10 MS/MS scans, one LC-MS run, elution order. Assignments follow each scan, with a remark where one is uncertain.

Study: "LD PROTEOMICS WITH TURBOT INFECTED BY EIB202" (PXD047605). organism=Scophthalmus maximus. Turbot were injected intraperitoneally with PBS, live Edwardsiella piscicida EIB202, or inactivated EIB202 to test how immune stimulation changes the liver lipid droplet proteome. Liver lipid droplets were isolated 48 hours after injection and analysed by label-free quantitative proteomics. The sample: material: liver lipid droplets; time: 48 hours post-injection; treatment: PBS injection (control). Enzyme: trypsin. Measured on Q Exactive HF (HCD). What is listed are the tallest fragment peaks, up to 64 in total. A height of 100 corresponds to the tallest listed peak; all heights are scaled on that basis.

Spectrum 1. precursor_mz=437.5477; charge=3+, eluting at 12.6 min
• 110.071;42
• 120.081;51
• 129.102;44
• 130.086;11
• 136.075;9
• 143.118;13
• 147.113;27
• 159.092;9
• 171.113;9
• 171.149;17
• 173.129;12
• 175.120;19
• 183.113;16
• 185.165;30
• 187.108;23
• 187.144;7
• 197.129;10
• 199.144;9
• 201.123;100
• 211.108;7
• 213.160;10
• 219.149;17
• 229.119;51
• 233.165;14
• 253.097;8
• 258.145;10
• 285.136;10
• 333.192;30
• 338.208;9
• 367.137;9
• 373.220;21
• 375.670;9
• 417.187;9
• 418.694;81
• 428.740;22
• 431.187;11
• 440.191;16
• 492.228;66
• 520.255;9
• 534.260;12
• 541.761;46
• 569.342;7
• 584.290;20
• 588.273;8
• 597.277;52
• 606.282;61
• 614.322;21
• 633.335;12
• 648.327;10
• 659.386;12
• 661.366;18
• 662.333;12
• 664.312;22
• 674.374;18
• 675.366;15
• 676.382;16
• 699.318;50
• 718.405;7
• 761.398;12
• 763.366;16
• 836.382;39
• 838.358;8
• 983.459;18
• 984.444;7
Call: VEVFHDGH(+57.02)WK
Conf.: likely
Peak labels:
- 110.071: imm(H)
- 120.081: imm(F)
- 129.102: y1-H2O
- 130.086: y1-NH3
- 147.113: y1
- 159.092: imm(W)
- 201.123: a2
- 211.108: b2-H2O
- 229.119: b2
- 285.136: internal FH
- 333.192: y2
- 367.137: internal DGH(+57.02)
- 418.694: y6^2+
- 492.228: y7^2+
- 541.761: y8^2+
- 584.290: y4
- 597.277: y9-H2O^2+
- 606.282: y9^2+
- 699.318: y5
- 836.382: y6

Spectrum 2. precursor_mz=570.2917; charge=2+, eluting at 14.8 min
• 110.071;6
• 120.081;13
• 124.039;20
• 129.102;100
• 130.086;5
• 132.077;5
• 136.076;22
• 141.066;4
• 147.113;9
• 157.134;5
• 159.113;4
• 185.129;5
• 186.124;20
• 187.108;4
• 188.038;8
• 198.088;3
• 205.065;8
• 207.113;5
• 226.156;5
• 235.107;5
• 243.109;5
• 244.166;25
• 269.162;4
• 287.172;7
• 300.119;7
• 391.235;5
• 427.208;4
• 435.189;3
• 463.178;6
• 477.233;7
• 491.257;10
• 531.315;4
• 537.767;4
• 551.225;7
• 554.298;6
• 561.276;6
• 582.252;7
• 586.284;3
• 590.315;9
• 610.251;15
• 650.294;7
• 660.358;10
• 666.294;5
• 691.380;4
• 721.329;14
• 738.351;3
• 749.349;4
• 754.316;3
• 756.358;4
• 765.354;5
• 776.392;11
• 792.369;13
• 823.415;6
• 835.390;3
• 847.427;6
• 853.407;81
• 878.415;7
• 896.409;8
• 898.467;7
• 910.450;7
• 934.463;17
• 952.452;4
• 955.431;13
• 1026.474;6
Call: TGKPSDYFPK
Conf.: confident
Peak labels:
- 120.081: imm(F)
- 129.102: y1-H2O
- 130.086: y1-NH3
- 136.076: imm(Y)
- 141.066: b2-H2O
- 147.113: y1
- 226.156: y2-H2O
- 244.166: y2
- 269.162: b3-H2O
- 287.172: b3
- 300.119: internal PSD
- 391.235: y3
- 427.208: y7^2+
- 491.257: y8^2+
- 554.298: y4
- 586.284: b6
- 610.251: internal PSDYF
- 738.351: y6-H2O
- 749.349: b7
- 756.358: y6
- 853.407: y7
- 896.409: b8

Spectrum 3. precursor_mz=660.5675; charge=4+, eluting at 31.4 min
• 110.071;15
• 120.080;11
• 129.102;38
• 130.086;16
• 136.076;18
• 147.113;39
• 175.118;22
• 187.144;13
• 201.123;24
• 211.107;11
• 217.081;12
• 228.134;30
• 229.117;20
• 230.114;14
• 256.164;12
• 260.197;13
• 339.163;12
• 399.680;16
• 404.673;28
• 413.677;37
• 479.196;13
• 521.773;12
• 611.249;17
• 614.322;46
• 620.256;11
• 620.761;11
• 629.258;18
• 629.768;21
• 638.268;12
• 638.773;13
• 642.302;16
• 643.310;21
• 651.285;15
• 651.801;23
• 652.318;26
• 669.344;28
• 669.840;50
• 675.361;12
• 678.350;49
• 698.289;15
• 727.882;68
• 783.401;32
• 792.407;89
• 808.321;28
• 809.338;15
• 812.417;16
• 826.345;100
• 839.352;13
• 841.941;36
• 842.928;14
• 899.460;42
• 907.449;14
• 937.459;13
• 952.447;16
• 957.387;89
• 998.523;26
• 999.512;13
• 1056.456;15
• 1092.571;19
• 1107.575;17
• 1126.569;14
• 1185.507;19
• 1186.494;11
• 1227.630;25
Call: TWH(+57.02)ESQMVEVQTQVSHNTEALK
Conf.: possible
Other candidates: TWHE(+57.02)SQMVEVQTQVSHNTEALK (unlikely); (+57.02)-TWHESQMVEVQTQVSHNTEALK (unlikely)
The fragments leave the site open.
Peak labels under the best match:
- 110.071: imm(H)
- 129.102: y1-H2O
- 130.086: y1-NH3
- 147.113: y1
- 201.123: internal VE-CO
- 211.107: internal VE-H2O
- 217.081: internal ES
- 228.134: internal VQ
- 229.117: internal VE
- 230.114: internal QT
- 260.197: y2
- 404.673: b6-H2O^2+
- 413.677: b6^2+
- 479.196: b7^2+
- 611.249: b4
- 614.322: y11^2+
- 669.344: y12-H2O^2+
- 669.840: y12-NH3^2+
- 675.361: y6
- 678.350: y12^2+
- 698.289: b5
- 727.882: y13^2+
- 783.401: y14-H2O^2+
- 792.407: y14^2+
- 812.417: y7
- 826.345: b6
- 841.941: y15^2+
- 899.460: y8
- 907.449: y16^2+
- 957.387: b7
- 998.523: y9
- 1056.456: b8
- 1126.569: y10
- 1185.507: b9
- 1227.630: y11

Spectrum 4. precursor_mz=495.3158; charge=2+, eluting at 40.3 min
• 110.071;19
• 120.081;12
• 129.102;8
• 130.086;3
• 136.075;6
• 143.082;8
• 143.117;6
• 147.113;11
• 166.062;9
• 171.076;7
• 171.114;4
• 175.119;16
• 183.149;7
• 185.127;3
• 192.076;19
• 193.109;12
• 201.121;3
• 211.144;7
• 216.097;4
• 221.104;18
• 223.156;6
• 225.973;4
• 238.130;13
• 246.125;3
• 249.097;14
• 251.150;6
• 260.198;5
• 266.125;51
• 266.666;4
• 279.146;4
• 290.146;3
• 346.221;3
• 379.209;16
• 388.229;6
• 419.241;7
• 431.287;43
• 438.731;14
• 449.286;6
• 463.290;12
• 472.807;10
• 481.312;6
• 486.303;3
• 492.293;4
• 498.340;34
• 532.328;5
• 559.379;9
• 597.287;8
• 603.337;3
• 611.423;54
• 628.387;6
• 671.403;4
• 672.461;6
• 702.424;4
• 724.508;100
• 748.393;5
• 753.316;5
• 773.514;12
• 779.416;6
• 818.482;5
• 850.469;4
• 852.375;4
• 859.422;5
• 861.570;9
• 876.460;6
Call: (+57.02)-AHLLPLLR
Conf.: likely
Peak labels:
- 110.071: imm(H)
- 175.119: y1
- 183.149: internal LP-CO
- 211.144: internal LP
- 223.156: internal HL-CO
- 238.130: a2
- 251.150: internal HL
- 266.125: b2
- 379.209: b3
- 431.287: y7^2+
- 481.312: y4-NH3
- 492.293: b4
- 498.340: y4
- 611.423: y5
- 702.424: b6
- 724.508: y6
- 861.570: y7

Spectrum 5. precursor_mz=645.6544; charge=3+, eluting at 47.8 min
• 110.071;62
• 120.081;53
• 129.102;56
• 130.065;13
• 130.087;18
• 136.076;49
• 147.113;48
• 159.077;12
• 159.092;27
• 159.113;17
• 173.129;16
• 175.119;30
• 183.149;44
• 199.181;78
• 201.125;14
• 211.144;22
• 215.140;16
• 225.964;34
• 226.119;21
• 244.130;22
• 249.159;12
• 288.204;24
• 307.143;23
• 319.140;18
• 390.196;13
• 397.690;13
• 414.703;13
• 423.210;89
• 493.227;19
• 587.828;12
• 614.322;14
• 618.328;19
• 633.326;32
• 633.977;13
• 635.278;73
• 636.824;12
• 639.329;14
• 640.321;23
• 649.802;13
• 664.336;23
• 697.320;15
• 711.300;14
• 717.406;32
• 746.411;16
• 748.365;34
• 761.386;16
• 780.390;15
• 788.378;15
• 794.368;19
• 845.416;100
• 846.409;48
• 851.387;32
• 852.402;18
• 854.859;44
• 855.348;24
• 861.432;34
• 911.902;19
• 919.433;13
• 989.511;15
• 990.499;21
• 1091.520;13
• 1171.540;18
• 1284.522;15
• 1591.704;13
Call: DKIEFIDAGTPITNTHY
Conf.: confident
Peak labels:
- 110.071: imm(H)
- 120.081: imm(F)
- 136.076: imm(Y)
- 159.077: internal GT
- 183.149: internal PI-CO
- 211.144: internal PI
- 215.140: internal IT
- 226.119: b2-H2O
- 244.130: b2
- 319.140: y2
- 414.703: y7-NH3^2+
- 423.210: y7^2+
- 633.326: b5
- 635.278: y5
- 746.411: b6
- 748.365: y6
- 845.416: y7
- 846.409: y15^2+
- 861.432: b7
- 1171.540: y11-H2O

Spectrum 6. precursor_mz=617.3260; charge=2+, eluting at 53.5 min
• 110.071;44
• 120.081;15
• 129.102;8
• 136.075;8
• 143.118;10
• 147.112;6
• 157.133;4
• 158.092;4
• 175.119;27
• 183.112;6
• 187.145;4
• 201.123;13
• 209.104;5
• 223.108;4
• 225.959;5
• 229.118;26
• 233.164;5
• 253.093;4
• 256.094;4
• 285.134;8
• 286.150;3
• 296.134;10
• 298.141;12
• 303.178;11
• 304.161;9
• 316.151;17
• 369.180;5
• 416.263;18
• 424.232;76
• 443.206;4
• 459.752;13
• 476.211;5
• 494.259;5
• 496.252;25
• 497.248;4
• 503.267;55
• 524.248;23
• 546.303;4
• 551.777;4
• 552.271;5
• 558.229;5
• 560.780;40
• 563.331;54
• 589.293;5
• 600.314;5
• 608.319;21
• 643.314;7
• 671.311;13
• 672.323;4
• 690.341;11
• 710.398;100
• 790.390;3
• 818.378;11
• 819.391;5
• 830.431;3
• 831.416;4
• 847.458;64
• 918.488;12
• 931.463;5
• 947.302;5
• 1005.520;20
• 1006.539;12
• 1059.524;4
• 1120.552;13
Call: LDSAHFFIQR
Conf.: confident
Peak labels:
- 110.071: imm(H)
- 120.081: imm(F)
- 158.092: y1-NH3
- 175.119: y1
- 201.123: a2
- 209.104: internal AH
- 229.118: b2
- 285.134: internal HF
- 286.150: y2-NH3
- 296.134: internal SAH
- 298.141: b3-H2O
- 303.178: y2
- 316.151: b3
- 369.180: b4-H2O
- 416.263: y3
- 424.232: y6^2+
- 443.206: internal SAHF
- 459.752: y7^2+
- 494.259: y8-H2O^2+
- 496.252: a5
- 503.267: y8^2+
- 524.248: b5
- 546.303: y4-NH3
- 551.777: y9-H2O^2+
- 552.271: y9-NH3^2+
- 560.780: y9^2+
- 563.331: y4
- 608.319: parent-H2O^2+
- 671.311: b6
- 710.398: y5
- 790.390: a7
- 818.378: b7
- 830.431: y6-NH3
- 847.458: y6
- 918.488: y7
- 931.463: b8
- 1005.520: y8
- 1059.524: b9
- 1120.552: y9

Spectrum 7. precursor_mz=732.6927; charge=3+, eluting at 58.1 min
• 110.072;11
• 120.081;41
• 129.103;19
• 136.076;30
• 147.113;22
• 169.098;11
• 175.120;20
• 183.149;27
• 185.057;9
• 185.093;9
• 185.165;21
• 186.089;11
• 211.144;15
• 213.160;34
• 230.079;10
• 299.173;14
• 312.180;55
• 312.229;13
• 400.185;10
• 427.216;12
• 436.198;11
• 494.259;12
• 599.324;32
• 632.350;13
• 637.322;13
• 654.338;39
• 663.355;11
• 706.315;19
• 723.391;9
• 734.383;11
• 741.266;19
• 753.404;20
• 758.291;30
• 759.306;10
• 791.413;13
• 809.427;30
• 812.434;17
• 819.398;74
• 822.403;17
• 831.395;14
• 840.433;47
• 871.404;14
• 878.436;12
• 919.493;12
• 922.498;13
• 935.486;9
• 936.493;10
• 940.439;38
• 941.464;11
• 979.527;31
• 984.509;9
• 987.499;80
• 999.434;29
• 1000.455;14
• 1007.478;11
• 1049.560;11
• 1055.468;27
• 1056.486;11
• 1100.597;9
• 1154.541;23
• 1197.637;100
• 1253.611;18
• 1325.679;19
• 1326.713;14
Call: NN(+0.98)EDVNAIQPLFSVNIDHR
Conf.: possible
Other candidates: N(+0.98)NEDVNAIQPLFSVNIDHR (unlikely)
The fragments leave the site open.
Peak labels under the best match:
- 110.072: imm(H)
- 120.081: imm(F)
- 175.120: y1
- 183.149: internal PL-CO
- 186.089: internal NA
- 211.144: internal PL
- 230.079: b2
- 299.173: internal NAI
- 312.180: y2
- 400.185: internal DVNA
- 494.259: y8^2+
- 599.324: y10^2+
- 654.338: y5
- 663.355: y11^2+
- 741.266: b7-NH3
- 753.404: y6
- 758.291: b7
- 812.434: y14^2+
- 840.433: y7
- 919.493: y16^2+
- 987.499: y8
- 999.434: b9
- 1100.597: y9
- 1197.637: y10
- 1325.679: y11

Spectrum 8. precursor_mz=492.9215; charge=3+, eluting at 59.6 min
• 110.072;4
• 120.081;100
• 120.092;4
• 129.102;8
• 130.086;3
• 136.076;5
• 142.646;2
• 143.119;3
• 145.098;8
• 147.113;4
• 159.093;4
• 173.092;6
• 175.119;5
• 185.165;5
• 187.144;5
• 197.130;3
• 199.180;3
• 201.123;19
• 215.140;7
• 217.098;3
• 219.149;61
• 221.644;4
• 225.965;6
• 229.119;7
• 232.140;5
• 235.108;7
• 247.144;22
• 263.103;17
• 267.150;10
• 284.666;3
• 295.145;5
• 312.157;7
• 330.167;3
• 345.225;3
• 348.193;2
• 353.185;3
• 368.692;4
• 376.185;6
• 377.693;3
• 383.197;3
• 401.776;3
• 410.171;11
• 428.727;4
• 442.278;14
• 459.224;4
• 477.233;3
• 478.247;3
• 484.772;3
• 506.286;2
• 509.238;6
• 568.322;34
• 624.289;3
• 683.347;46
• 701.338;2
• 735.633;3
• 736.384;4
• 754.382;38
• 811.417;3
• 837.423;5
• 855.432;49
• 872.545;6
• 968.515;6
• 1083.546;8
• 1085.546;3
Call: VFFDITADGS(-18.01)PIGR
Conf.: probable
Peak labels:
- 120.081: imm(F)
- 145.098: internal TA-CO
- 173.092: internal TA
- 175.119: y1
- 187.144: internal IT-CO
- 197.130: internal IT-H2O
- 201.123: internal DI-CO
- 215.140: internal IT
- 219.149: a2
- 221.644: y4^2+
- 229.119: internal DI
- 232.140: y2
- 235.108: internal FD-CO
- 247.144: b2
- 263.103: internal FD
- 267.150: internal FF-CO
- 284.666: y6^2+
- 295.145: internal FF
- 312.157: internal DIT-H2O
- 330.167: internal DIT
- 345.225: y3
- 368.692: y8-H2O^2+
- 376.185: internal FDI
- 377.693: y8^2+
- 410.171: internal FFD
- 442.278: y4
- 477.233: internal FDIT
- 509.238: b4
- 568.322: y6
- 683.347: y7
- 736.384: y8-H2O
- 754.382: y8
- 837.423: y9-H2O
- 855.432: y9
- 968.515: y10
- 1083.546: y11

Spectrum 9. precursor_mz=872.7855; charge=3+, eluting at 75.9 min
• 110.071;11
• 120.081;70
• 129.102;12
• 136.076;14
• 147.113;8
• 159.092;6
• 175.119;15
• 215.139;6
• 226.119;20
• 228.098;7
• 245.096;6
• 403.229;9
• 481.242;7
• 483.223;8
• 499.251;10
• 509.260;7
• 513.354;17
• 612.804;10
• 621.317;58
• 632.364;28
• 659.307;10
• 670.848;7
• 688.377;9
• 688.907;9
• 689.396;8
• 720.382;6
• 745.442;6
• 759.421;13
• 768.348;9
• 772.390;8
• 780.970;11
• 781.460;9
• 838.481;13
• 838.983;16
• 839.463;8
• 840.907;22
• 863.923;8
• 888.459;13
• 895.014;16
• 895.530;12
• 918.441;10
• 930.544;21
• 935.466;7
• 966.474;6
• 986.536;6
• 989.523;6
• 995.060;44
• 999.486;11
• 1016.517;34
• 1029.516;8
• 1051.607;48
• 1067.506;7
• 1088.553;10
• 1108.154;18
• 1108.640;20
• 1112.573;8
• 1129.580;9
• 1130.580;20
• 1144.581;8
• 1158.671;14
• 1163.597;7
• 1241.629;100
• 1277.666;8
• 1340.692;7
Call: ASSLPM(+15.99)NTVVLFVPQQEAWVVER
Conf.: probable
Peak labels:
- 120.081: imm(F)
- 159.092: imm(W)
- 175.119: y1
- 226.119: internal PQ
- 228.098: b3-H2O
- 245.096: internal PM(+15.99)
- 403.229: y3
- 483.223: internal PQQE
- 612.804: y10-NH3^2+
- 621.317: y10^2+
- 670.848: y11^2+
- 688.377: y5
- 759.421: y6
- 888.459: y7
- 999.486: b10-NH3
- 1016.517: b10
- 1112.573: b11-NH3
- 1129.580: b11
- 1144.581: y9
- 1241.629: y10
- 1340.692: y11

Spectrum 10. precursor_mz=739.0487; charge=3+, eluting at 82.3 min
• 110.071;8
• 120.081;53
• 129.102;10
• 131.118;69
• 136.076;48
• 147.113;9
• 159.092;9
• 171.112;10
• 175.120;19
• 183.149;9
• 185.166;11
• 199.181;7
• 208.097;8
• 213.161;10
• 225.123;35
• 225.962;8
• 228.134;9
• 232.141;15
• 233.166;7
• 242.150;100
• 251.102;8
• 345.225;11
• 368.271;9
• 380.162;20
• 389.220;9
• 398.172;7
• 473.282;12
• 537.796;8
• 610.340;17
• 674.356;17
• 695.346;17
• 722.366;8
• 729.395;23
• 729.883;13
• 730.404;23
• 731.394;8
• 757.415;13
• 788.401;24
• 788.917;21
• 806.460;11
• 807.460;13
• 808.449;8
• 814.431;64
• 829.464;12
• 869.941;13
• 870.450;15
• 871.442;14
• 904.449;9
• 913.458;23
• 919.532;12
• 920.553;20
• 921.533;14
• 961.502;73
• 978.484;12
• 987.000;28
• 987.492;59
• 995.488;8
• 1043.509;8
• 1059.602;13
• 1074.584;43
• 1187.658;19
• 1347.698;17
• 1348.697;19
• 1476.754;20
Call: LQFSYVEC(+57.02)LLFGFHQLGR via the M+1 peak
Conf.: confident
Peak labels:
- 110.071: imm(H)
- 120.081: imm(F)
- 136.076: imm(Y)
- 171.112: internal LG
- 175.120: y1
- 225.123: b2-NH3
- 232.141: y2
- 242.150: b2
- 251.102: internal SY
- 345.225: y3
- 380.162: internal FSY-H2O
- 389.220: b3
- 398.172: internal FSY
- 473.282: y4
- 537.796: y9^2+
- 610.340: y5
- 674.356: y11^2+
- 757.415: y6
- 788.401: y13^2+
- 814.431: y7
- 869.941: y14^2+
- 870.450: y14^2+ M+1
- 904.449: y15-H2O^2+
- 913.458: y15^2+
- 961.502: y8
- 978.484: y16-NH3^2+
- 987.000: y16^2+
- 1074.584: y9
- 1187.658: y10
- 1347.698: y11
- 1348.697: y11 M+1
- 1476.754: y12